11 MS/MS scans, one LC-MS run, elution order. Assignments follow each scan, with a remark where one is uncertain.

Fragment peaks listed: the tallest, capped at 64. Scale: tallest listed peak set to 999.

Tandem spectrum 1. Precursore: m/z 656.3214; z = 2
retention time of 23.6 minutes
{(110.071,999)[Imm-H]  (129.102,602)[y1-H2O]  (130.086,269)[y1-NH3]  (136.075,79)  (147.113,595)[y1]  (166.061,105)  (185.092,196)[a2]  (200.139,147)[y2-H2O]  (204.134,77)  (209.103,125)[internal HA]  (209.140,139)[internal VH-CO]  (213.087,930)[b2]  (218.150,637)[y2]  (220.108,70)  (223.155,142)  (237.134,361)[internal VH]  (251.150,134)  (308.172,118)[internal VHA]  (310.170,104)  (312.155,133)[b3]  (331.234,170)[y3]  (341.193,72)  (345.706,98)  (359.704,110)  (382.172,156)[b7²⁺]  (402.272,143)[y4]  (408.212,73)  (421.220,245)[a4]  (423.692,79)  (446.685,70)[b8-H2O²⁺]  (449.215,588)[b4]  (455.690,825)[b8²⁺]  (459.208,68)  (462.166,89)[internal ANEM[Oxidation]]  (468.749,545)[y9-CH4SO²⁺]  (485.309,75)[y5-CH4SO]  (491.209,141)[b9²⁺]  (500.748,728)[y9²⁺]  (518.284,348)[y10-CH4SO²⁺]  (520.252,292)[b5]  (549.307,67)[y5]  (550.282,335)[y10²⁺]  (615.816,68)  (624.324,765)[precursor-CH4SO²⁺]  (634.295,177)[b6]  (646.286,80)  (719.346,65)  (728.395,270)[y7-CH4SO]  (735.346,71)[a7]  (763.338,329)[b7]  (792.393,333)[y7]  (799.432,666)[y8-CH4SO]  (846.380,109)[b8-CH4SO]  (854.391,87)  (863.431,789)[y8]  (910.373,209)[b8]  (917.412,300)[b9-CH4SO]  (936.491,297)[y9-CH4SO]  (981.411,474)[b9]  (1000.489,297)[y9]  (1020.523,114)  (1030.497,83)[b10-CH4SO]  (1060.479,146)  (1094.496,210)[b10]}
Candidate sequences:
* [Delta:H(2)C(2)]-ADVHANEM[Oxidation]ALAK (confidence 80%)
* other (confidence 20%)
Precursor neutral mass: 1310.628 Da

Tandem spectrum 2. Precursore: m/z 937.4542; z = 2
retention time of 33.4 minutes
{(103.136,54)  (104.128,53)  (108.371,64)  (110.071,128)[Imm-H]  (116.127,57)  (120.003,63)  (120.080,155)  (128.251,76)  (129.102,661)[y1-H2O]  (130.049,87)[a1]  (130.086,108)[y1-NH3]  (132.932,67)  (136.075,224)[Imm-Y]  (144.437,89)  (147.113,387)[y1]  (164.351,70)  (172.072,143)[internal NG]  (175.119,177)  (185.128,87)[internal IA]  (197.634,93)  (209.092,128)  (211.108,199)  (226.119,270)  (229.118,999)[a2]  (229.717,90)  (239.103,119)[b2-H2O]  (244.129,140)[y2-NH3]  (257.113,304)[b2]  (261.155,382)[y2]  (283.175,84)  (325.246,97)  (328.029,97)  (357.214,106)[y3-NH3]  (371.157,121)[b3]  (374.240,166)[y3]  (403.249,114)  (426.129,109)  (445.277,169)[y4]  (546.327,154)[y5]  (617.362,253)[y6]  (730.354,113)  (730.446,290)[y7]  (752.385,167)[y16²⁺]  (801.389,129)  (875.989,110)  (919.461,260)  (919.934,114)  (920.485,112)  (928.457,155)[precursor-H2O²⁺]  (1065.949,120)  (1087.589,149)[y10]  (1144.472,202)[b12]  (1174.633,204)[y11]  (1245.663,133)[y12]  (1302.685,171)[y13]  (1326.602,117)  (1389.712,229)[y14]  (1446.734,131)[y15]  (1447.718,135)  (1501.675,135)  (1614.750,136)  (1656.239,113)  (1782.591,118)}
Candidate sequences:
* [Acetyl]-DVNGGSGASGYHIATALNK (confidence 85%)
* other (confidence 15%)
Molecular formula: C79H124N24O29
Error: -1.5 ppm
Bond coverage: 15 of 18
Precursor neutral mass: 1872.894 Da

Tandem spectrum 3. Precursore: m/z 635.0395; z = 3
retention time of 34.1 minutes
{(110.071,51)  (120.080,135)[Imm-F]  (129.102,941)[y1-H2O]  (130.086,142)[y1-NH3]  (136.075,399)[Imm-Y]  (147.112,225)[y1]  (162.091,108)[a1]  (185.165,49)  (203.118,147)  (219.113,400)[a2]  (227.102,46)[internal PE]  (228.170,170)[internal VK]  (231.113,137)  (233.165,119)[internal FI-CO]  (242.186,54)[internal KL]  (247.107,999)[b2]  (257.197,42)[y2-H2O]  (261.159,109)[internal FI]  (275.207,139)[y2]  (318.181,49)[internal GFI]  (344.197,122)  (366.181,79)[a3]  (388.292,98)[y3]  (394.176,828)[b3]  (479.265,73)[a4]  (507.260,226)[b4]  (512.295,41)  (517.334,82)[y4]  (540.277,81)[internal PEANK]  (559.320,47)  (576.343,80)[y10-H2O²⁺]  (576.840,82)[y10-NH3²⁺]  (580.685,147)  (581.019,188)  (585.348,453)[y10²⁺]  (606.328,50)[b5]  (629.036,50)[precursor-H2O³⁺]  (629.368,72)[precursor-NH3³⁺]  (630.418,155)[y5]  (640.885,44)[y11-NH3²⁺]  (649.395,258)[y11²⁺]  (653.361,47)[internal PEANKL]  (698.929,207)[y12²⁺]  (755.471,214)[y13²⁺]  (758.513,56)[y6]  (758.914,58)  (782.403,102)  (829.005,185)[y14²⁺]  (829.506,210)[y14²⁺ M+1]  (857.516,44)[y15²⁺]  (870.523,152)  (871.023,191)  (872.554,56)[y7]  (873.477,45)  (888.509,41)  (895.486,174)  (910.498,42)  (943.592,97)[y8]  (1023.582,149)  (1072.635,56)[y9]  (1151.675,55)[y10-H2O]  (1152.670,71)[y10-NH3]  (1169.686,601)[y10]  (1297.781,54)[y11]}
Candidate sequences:
* [Delta:H(2)C(2)]-YGFIVKPEANKLEIKK (confidence 85%)
* other (confidence 15%)
Error: -0.6 ppm
Bond coverage: 15 of 15
Precursor neutral mass: 1902.097 Da

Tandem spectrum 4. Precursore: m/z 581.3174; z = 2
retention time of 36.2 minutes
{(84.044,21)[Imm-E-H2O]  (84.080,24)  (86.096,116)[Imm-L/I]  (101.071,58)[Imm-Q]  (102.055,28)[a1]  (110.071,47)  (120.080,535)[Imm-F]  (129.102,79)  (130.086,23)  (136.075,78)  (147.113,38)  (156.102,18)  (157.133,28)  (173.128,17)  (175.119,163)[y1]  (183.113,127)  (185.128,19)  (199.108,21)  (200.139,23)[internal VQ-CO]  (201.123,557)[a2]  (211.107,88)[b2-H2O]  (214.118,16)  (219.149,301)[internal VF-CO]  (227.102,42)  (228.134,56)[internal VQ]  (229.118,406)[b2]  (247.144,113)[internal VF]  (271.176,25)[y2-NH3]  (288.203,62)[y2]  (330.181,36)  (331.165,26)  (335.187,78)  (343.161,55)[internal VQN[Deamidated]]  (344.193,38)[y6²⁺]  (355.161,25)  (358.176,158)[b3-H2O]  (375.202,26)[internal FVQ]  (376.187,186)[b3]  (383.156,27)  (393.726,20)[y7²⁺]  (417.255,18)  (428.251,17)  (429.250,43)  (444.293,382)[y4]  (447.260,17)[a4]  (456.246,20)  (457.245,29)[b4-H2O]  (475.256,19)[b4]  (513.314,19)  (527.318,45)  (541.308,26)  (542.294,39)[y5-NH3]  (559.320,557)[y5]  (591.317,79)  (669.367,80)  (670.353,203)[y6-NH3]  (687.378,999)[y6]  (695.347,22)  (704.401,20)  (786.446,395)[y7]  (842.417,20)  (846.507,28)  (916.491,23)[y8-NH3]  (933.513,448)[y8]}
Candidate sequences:
* EVFVQN[Deamidated]GVIR (confidence 99%)
Molecular formula: C52H84N14O16
Error: +1.1 ppm
Bond coverage: 7 of 9
Precursor neutral mass: 1160.620 Da

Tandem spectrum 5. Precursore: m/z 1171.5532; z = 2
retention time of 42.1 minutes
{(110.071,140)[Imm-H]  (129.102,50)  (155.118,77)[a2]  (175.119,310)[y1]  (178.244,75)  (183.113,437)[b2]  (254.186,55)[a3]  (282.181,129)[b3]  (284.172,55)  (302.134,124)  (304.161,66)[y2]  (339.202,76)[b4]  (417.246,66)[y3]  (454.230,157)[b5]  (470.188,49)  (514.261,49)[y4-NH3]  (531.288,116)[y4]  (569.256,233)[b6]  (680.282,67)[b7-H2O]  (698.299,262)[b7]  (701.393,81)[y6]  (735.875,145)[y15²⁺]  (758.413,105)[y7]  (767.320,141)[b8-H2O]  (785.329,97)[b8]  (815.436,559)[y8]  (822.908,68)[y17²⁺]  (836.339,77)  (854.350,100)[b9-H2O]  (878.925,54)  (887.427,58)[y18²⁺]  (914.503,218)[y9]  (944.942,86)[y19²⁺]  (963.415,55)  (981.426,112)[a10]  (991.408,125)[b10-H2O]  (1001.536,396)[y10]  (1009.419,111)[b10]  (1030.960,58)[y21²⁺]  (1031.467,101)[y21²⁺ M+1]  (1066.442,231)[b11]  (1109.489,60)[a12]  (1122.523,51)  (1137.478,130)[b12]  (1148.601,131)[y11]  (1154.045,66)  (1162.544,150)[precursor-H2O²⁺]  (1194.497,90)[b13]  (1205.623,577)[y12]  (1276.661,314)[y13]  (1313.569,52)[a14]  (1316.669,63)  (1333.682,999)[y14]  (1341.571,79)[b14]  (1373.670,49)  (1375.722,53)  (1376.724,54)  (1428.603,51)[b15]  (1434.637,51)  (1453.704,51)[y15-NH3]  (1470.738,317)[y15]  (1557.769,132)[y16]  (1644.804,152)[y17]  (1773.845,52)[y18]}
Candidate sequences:
* [Delta:H(2)C(2)]-VGVGDDESSHGAGFSVGGGINLER (confidence 85%)
* other (confidence 15%)
Error: -0.7 ppm
Bond coverage: 21 of 23
Precursor neutral mass: 2341.092 Da

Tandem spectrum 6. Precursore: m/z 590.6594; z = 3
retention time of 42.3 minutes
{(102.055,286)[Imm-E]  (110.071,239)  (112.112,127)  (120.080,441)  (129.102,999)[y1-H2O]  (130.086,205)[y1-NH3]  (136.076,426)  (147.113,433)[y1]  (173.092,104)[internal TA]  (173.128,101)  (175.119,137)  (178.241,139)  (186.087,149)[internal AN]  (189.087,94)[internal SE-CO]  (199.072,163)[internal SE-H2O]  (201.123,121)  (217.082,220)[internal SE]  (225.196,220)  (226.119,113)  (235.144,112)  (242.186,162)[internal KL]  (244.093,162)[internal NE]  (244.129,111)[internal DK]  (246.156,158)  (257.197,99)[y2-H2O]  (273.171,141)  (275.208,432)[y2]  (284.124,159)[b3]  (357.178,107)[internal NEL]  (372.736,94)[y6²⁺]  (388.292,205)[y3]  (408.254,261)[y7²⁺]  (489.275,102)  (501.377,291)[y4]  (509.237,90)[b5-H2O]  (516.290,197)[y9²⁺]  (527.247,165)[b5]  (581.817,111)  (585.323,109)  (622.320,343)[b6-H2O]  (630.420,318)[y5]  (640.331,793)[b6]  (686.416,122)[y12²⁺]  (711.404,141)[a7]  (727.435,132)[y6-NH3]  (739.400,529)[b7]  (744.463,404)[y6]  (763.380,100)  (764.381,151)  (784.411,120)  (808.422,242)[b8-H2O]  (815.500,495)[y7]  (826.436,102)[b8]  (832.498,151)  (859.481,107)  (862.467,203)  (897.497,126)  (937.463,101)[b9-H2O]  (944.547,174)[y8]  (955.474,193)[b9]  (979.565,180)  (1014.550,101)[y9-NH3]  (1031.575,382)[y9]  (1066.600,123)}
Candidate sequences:
* [Glu->pyro-Glu]-ETADKLVSEANELIKK (confidence 60%)
* other (confidence 40%)
Precursor neutral mass: 1768.956 Da

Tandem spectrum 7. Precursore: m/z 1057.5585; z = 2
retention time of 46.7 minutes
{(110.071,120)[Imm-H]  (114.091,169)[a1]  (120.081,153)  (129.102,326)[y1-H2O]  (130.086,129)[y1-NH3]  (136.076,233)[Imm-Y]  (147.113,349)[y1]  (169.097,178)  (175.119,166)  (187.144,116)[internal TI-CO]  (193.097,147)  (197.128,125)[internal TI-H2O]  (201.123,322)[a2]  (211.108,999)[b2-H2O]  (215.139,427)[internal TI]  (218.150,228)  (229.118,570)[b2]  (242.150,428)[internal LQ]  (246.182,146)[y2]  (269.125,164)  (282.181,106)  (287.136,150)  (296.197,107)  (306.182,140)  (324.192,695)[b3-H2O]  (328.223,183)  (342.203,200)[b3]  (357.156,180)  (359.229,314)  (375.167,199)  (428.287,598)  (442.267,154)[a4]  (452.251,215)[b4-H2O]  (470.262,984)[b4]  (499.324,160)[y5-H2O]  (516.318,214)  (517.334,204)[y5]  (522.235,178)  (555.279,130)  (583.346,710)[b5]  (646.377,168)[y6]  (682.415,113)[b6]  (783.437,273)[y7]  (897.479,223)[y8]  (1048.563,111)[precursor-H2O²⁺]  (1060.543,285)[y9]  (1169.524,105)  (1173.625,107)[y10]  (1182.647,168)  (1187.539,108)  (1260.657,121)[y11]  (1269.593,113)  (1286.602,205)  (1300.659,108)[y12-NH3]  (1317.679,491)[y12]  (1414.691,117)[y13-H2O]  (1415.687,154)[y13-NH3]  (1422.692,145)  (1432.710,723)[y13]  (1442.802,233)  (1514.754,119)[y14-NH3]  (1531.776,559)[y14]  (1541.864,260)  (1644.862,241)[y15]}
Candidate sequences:
* [Acetyl]-VSLQLVDGSIYNHEGTIVK (confidence 85%)
* other (confidence 15%)
Molecular formula: C94H152N24O31
Error: -1.5 ppm
Bond coverage: 15 of 18
Precursor neutral mass: 2113.102 Da

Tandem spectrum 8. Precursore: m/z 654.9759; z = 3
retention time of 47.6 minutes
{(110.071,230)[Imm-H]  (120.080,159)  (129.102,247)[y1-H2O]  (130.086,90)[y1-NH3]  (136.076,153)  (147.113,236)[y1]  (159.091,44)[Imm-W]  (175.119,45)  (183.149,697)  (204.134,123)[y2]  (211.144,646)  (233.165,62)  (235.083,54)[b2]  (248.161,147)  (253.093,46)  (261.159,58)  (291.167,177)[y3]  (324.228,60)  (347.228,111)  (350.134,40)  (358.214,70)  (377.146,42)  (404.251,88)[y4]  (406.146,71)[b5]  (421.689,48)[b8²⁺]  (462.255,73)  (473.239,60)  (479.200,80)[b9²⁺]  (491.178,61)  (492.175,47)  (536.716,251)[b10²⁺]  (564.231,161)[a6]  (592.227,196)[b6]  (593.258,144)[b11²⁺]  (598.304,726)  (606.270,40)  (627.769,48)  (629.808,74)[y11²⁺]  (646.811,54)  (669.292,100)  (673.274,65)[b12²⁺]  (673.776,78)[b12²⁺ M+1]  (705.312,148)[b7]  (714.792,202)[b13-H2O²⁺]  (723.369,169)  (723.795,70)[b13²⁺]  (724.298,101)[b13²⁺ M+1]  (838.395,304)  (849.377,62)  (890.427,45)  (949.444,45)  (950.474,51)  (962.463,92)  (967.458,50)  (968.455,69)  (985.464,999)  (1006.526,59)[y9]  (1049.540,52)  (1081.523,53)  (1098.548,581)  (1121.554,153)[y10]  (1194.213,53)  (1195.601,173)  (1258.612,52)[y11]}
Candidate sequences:
* HN[Ammonia-loss]GGGWLHDDLC[Carbamidomethyl]TLLSGK (confidence 70%)
* other (confidence 30%)
Precursor neutral mass: 1961.906 Da

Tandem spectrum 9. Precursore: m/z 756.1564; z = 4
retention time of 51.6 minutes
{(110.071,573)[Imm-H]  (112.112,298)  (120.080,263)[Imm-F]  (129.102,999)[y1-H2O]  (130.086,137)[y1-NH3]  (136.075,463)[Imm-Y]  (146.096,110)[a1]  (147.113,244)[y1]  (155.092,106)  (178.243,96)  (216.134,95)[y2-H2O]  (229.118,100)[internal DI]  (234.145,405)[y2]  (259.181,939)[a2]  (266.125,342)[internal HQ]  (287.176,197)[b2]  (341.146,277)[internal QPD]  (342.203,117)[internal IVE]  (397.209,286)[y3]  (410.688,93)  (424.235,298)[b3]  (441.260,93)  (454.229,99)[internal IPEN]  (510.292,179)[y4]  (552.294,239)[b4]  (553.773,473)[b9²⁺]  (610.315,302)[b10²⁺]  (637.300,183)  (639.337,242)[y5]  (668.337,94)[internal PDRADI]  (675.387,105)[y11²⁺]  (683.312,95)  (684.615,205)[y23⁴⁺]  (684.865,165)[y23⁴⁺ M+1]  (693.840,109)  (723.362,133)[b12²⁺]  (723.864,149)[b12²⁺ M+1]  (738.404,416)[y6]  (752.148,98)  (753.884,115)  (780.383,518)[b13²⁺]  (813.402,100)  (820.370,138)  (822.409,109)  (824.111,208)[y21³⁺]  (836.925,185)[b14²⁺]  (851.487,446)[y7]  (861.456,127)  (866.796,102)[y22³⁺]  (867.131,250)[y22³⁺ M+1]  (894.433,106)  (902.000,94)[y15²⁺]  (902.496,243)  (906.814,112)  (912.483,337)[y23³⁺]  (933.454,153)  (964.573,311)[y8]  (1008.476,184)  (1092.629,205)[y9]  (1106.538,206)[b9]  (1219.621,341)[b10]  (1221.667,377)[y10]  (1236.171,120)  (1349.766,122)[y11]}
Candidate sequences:
* [Delta:H(2)C(2)]-FLHQPDRADIPENIKEQLIVELYSK (confidence 85%)
* other (confidence 15%)
Error: -0.2 ppm
Bond coverage: 18 of 24
Precursor neutral mass: 3020.596 Da

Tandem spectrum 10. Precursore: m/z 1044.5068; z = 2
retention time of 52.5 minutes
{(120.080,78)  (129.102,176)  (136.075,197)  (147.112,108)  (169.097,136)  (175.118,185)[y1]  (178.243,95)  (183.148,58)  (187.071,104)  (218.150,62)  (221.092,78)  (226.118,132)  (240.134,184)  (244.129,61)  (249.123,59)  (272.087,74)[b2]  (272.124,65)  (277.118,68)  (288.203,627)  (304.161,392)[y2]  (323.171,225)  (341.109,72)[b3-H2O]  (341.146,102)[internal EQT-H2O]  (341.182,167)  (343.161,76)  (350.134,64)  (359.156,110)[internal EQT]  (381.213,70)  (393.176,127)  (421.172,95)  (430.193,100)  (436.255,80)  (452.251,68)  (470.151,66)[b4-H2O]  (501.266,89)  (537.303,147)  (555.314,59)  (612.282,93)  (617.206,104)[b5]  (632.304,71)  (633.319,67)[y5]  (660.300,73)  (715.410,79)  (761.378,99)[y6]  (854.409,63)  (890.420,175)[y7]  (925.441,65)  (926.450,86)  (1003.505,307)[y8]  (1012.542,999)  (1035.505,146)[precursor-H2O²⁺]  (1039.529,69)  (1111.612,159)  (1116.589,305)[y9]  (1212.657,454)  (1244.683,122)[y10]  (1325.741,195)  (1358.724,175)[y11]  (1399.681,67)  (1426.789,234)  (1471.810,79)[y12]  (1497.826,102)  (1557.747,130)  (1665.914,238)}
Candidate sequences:
* [Acetyl]-DNSEEINKLLEQTLDER (confidence 85%)
* other (confidence 15%)
Molecular formula: C86H142N24O36
Error: -1.3 ppm
Bond coverage: 11 of 16
Precursor neutral mass: 2086.999 Da

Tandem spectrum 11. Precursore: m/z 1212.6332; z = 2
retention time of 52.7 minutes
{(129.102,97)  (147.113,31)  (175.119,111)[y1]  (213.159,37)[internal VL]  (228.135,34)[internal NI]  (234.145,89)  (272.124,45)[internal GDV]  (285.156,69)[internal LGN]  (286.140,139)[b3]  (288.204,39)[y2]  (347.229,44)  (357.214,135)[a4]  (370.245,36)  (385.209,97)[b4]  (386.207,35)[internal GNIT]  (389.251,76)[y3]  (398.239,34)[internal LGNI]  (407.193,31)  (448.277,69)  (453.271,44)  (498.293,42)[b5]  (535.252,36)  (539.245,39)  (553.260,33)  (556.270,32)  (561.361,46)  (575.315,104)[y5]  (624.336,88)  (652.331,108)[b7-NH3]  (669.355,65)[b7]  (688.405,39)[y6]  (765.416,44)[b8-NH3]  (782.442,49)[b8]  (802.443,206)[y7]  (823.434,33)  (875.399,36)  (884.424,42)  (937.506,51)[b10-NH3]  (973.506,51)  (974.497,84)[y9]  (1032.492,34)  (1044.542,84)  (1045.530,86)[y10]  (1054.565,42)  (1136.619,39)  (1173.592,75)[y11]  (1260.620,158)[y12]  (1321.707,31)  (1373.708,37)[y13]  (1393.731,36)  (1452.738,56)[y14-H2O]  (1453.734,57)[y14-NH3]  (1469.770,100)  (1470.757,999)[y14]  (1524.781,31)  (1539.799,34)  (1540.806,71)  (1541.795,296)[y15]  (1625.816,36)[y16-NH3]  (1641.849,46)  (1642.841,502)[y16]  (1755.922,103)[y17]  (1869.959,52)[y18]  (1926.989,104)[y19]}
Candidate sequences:
* LGDVLGNITAPLSQAGN[Deamidated]NIGETIR (confidence 65%)
* LGDVLGNITAPLSQ[Deamidated]AGNNIGETIR (confidence 20%)
The peaks do not settle the modification site.
Precursor neutral mass: 2423.252 Da

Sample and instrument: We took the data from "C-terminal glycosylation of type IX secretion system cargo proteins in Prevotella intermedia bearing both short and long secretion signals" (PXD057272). The sample was taken from Prevotella intermedia ATCC 25611 = DSM 20706. Experimental condition: strain: ATCC 25611; medium: brain-heart infusion and tryptic soy broth with hemin, vitamin K and cysteine; time: 24 h growth. Digestion enzyme: trypsin. Instrument of acquisition: Orbitrap Fusion Lumos.